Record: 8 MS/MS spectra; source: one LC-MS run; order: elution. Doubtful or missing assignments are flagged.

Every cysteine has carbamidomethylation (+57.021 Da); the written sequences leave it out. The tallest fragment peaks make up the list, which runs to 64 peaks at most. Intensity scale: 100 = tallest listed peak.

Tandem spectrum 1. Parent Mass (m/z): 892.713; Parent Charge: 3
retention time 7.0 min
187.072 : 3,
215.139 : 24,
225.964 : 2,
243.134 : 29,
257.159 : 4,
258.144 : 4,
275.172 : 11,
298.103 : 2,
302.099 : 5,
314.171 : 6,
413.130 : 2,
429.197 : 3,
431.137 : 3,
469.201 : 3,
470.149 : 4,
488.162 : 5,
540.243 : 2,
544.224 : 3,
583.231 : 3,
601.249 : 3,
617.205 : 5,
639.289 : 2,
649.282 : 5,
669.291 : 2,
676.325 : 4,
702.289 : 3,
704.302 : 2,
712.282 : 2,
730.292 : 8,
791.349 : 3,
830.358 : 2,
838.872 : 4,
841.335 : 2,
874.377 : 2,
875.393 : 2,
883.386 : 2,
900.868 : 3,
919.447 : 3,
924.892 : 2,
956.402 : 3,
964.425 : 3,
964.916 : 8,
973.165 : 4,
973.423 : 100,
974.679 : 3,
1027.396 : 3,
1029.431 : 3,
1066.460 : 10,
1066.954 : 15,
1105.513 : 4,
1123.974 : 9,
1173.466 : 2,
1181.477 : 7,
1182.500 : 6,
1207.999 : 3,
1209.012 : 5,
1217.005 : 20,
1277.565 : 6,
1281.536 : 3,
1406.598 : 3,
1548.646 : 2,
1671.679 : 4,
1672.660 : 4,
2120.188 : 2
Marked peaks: 275.172 y2, 676.325 y6, 791.349 y7, 919.447 y8, 1105.513 y10, 1277.565 y12, 639.289 y12 2+, 1406.598 y13, 838.872 y16 2+, 924.892 y18 2+, 973.423 y19 2+, 1066.460 y21 2+, 1123.974 y22 2+, 1181.477 y23 2+, 1217.005 y24 2+, 1281.536 y25 2+, 243.134 b2, 314.171 b3, 429.197 b4, 544.224 b5, 601.249 b6, 730.292 b7, 257.159 y2-H2O, 258.144 y2-NH3, 830.358 y16-NH3 2+, 964.425 y19-H2O 2+, 964.916 y19-NH3 2+, 1029.431 y20-NH3 2+, 1207.999 y24-H2O 2+, 583.231 b6-H2O, 712.282 b7-H2O, 215.139 a2, 187.072 int. AD, 302.099 int. ADD, 469.201 int. PGDQA, 540.243 int. PGDQAA, 1066.954 y21 2+ isotope
Shortlist:
1. IEADDGEPGDQAAEGDADKDTNADQK isolated at M+1 (99%)

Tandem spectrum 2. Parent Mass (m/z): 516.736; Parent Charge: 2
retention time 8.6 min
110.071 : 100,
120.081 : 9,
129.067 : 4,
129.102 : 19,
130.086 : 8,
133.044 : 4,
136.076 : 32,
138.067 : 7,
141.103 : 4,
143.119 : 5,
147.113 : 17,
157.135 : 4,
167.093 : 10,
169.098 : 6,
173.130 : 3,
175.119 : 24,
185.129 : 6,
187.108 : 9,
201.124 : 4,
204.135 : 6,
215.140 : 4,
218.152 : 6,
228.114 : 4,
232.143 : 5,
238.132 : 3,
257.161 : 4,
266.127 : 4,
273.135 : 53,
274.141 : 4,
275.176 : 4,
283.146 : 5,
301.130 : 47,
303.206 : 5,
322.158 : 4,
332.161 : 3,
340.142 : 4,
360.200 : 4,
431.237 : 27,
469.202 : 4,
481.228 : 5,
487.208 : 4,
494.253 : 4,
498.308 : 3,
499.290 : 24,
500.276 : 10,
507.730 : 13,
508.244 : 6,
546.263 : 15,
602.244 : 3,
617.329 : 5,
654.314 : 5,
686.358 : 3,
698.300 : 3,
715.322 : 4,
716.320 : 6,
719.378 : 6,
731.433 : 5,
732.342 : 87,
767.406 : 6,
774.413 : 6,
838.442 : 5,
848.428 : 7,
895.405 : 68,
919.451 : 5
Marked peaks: 175.119 y1, 360.200 y3, 431.237 y4, 546.263 y5, 732.342 y6, 895.405 y7, 301.130 b2, 487.208 b3, 715.322 y6-NH3, 469.202 b3-H2O, 273.135 a2, 507.730 precursor-H2O 2+, 110.071 imm H, 136.076 imm Y
Shortlist:
1. HYWDAANR (99%)

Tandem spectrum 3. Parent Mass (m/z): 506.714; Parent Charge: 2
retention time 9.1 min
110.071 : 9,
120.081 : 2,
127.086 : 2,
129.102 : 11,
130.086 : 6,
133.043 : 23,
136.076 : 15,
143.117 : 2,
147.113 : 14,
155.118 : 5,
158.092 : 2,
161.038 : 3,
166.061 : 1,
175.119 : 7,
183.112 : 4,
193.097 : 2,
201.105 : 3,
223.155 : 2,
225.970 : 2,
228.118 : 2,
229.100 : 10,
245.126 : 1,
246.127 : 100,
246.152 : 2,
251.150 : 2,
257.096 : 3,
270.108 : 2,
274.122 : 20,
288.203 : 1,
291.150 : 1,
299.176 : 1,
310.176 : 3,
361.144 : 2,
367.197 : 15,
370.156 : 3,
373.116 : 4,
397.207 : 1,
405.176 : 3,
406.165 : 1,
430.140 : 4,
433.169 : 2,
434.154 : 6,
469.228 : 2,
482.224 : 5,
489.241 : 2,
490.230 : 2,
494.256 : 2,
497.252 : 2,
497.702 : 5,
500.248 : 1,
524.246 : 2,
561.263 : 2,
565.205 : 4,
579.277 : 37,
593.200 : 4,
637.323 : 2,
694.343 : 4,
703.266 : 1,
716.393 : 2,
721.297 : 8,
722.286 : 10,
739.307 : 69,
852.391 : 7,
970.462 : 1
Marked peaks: 147.113 y1, 310.176 y2, 367.197 y3, 482.224 y4, 579.277 y5, 739.307 y6, 370.156 y6 2+, 852.391 y7, 274.122 b2, 434.154 b3, 129.102 y1-H2O, 130.086 y1-NH3, 722.286 y6-NH3, 133.043 a1, 246.127 a2, 270.108 int. PN[Deamidated]G, 373.116 int. CPN[Deamidated], 430.140 int. CPN[Deamidated]G, 433.169 int. PN[Deamidated]GY, 136.076 imm Y
Shortlist:
1. CICPN[Deamidated]GYK (99%)

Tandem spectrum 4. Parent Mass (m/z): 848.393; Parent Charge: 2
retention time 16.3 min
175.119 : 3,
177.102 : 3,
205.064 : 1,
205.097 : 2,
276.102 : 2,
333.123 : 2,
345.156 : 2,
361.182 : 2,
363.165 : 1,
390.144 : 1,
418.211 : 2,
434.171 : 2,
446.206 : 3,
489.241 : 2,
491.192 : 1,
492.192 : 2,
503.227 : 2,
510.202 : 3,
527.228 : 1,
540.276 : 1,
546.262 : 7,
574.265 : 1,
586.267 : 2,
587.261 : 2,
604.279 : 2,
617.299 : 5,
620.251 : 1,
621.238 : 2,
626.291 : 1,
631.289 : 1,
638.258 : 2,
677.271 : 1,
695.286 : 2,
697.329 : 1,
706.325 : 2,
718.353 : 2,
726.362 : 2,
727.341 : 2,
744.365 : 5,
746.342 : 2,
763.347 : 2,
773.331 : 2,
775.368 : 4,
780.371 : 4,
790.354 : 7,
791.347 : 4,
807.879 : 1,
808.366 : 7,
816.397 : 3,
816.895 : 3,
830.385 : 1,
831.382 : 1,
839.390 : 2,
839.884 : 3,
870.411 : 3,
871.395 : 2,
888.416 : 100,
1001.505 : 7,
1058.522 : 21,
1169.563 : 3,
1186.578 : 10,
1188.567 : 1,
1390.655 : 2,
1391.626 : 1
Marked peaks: 175.119 y1, 361.182 y3, 489.241 y5, 546.262 y6, 617.299 y7, 718.353 y8, 775.368 y9, 888.416 y10, 1001.505 y11, 1058.522 y12, 1186.578 y13, 746.342 y16 2+, 205.097 b2, 363.165 b4, 510.202 b5, 638.258 b6, 695.286 b7, 808.366 b8, 870.411 y10-H2O, 871.395 y10-NH3, 1169.563 y13-NH3, 345.156 b4-H2O, 446.206 b5-CH4SO, 492.192 b5-H2O, 574.265 b6-CH4SO, 620.251 b6-H2O, 621.238 b6-NH3, 677.271 b7-H2O, 744.365 b8-CH4SO, 790.354 b8-H2O, 177.102 a2, 780.371 a8, 816.397 precursor-CH4SO 2+, 839.390 precursor-H2O 2+, 839.884 precursor-NH3 2+, 205.064 int. GM[Oxidation], 276.102 int. M[Oxidation]Q, 333.123 int. GM[Oxidation]Q, 390.144 int. GM[Oxidation]QG, 434.171 int. TGM[Oxidation]Q, 816.895 precursor-CH4SO 2+ isotope
Shortlist:
1. GFTGM[Oxidation]QGLP[Oxidation]GTAGGAGER (90%)

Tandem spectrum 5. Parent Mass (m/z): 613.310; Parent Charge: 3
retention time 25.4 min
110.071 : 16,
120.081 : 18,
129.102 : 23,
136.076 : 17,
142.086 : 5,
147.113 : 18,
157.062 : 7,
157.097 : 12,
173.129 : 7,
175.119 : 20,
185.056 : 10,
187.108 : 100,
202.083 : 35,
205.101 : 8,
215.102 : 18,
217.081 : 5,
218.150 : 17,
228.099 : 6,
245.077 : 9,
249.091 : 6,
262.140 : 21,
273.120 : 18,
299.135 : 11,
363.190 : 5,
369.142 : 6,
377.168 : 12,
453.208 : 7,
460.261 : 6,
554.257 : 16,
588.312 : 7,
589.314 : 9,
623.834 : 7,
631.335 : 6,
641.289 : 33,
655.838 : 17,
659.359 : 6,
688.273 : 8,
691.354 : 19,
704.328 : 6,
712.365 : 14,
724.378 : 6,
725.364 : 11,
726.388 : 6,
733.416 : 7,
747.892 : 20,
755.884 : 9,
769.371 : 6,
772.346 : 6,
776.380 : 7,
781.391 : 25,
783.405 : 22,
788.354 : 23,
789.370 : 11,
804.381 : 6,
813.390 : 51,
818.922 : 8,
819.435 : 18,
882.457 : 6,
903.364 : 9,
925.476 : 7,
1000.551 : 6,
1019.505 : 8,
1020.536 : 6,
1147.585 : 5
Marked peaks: 147.113 y1, 262.140 y2, 377.168 y3, 769.371 y6, 882.457 y7, 1019.505 y8, 1147.585 y9, 712.365 y11 2+, 747.892 y12 2+, 783.405 y13 2+, 818.922 y14 2+, 202.083 b2, 273.120 b3, 129.102 y1-H2O, 185.056 b2-NH3, 110.071 imm H, 136.076 imm Y
Shortlist:
1. SNAAAYLQHLTYKN[Deamidated]DK (99%)

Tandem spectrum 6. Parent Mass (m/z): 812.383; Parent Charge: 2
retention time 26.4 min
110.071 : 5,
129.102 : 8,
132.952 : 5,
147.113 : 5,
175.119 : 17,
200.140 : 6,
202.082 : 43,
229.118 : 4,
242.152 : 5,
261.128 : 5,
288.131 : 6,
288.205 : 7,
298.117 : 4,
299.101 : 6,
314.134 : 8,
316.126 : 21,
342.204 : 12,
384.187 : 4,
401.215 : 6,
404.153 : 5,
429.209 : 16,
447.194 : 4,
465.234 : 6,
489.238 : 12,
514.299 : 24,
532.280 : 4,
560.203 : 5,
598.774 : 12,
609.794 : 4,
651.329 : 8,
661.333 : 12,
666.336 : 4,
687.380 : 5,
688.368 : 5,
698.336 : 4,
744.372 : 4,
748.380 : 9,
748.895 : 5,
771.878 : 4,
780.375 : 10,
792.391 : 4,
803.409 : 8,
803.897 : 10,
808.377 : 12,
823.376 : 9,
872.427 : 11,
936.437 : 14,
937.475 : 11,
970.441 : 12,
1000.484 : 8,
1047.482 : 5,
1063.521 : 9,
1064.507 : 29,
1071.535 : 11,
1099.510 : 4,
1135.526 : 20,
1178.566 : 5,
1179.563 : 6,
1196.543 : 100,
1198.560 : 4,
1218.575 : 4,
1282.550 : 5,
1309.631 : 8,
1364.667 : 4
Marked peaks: 175.119 y1, 288.205 y2, 514.299 y4, 808.377 y6, 936.437 y7, 1064.507 y8, 1135.526 y9, 1282.550 y10, 698.336 y11 2+, 229.118 b2, 342.204 b3, 489.238 b4, 447.194 int. DLM[Oxidation]A
Shortlist:
1. LDLM[Oxidation]AQQM[Dioxidation]MPEIR (45%)
2. LDLM[Oxidation]AQQMM[Dioxidation]PEIR (45%)
Positional isomers that this scan does not fully resolve.

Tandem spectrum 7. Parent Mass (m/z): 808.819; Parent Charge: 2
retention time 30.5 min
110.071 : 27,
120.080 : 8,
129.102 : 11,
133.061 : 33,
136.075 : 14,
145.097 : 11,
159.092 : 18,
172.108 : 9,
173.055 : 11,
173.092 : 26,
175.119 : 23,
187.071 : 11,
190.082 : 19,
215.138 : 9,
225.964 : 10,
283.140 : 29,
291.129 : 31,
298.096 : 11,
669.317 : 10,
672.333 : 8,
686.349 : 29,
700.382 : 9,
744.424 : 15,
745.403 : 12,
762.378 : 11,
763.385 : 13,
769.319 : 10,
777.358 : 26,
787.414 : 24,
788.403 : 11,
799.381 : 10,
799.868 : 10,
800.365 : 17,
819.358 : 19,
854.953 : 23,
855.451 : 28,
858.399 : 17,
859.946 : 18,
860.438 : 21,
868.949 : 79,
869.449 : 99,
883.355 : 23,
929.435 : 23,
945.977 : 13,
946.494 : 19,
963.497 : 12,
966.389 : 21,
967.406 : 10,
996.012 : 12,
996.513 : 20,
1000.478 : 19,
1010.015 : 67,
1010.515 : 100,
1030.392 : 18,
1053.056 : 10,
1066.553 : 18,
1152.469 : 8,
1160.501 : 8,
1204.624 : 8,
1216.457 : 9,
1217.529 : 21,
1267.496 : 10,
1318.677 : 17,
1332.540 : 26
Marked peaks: 175.119 y1, 769.319 y5, 883.355 y6, 1030.392 y7, 1216.457 y8, 187.071 b2, 966.389 y7-CH4SO, 1152.469 y8-CH4SO, 1267.496 y9-CH4SO, 159.092 imm W
Shortlist:
1. EGVDWM[Oxidation]NNMMW[Dioxidation]R (15%)
2. EGVDWM[Oxidation]NNM[Dioxidation]MWR (15%)
3. EGVDWM[Oxidation]NNMM[Dioxidation]WR (10%)
4. anything else (60%)
Positional isomers that this scan does not fully resolve.

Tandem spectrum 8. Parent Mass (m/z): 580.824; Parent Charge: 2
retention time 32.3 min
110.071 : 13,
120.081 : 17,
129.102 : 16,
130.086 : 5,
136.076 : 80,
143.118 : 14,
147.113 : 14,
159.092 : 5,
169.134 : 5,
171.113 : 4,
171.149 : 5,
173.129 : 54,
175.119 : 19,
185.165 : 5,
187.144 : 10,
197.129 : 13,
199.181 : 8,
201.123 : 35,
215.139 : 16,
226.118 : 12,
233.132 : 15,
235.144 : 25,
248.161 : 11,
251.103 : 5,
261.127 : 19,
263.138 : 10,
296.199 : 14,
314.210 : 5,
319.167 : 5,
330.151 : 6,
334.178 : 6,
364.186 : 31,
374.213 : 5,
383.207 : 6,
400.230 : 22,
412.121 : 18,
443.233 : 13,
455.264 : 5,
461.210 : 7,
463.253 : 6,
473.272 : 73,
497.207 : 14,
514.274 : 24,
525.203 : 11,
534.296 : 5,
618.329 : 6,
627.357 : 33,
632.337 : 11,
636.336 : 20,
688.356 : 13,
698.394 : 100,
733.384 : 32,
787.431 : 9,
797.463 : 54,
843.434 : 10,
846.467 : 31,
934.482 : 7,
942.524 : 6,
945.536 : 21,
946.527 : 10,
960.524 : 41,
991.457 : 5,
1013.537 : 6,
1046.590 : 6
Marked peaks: 175.119 y1, 400.230 y3, 514.274 y4, 627.357 y5, 698.394 y6, 797.463 y7, 960.524 y8, 201.123 b2, 364.186 b3, 463.253 b4, 534.296 b5, 383.207 y3-NH3, 173.129 a2, 143.118 int. VA-CO, 171.113 int. VA, 226.118 int. PQ, 235.144 int. YV-CO, 263.138 int. YV, 334.178 int. YVA, 136.076 imm Y
Shortlist:
1. SLYVALNPQR (99%)

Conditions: Sample source (organism): Scophthalmus maximus. Recorded for this sample: material: liver lipid droplets; time: 48 hours post-injection; treatment: PBS injection (control). Digestion enzyme: trypsin. MS2 spectra: HCD, acquired on Q Exactive HF.